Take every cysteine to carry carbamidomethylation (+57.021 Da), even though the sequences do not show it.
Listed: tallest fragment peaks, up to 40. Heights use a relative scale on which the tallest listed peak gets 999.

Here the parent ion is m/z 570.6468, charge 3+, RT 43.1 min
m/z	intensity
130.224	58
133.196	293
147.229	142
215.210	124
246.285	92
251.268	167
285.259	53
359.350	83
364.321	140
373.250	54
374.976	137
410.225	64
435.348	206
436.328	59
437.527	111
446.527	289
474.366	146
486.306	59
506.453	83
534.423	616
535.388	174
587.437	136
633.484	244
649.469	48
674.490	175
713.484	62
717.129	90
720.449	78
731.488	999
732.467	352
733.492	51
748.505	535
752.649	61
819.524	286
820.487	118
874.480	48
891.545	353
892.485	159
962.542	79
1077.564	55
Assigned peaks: no ion series assigned
Leading candidate: LHLAVVDACGSIDLVK, toss-up

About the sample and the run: Conditions of this sample: run type: standard. The fragmentation method was HCD. The sample consists of synthetic peptides.